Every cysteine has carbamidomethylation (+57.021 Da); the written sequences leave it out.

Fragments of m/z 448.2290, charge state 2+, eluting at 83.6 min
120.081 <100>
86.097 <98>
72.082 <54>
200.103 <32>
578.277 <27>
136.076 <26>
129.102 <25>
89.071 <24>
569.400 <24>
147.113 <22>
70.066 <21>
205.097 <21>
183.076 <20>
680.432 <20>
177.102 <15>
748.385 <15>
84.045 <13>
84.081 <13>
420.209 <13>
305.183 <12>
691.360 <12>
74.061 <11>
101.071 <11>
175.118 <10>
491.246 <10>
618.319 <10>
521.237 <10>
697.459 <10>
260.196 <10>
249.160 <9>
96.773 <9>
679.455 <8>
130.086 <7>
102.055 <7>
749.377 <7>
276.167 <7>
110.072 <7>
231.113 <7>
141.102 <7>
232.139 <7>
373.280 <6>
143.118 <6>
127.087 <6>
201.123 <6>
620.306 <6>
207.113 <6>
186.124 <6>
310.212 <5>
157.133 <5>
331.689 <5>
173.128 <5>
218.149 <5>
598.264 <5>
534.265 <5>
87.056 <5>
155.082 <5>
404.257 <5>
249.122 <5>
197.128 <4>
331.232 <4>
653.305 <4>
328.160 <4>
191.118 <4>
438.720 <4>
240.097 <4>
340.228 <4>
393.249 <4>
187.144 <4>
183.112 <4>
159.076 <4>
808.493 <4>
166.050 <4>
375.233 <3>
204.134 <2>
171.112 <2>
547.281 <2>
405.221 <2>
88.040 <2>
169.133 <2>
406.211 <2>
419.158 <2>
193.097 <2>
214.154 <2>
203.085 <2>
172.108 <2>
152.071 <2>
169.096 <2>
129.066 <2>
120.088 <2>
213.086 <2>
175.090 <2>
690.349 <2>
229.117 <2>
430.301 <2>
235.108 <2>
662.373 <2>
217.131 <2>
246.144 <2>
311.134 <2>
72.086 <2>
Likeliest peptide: FGLSAN[+0.9840]SAK, 99%
Chemical formula: C39H62N10O14 | Theoretical neutral mass: 894.4447 Da | Error: -1.4 ppm | Matched intensity: 41% | Cleavages seen: 8 of 8 | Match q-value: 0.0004 | Precursor neutral mass: 894.443 Da
Ion assignments:
84.081,Imm-K-NH3
86.097,Imm-L/I
120.081,Imm-F
129.102,y1-H2O
130.086,y1-NH3
147.113,y1
177.102,a2
201.123,y2-NH3
205.097,b2
218.149,y2
305.183,y3
420.209,y4
491.246,y5
578.277,y6
691.360,y7
748.385,y8

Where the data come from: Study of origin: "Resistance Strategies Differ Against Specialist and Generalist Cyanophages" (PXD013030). Sample conditions: organism: Synechococcus; treatment: cyanophage infection. Peptides were generated by digestion with trypsin. Spectra were recorded on Q Exactive using HCD fragmentation.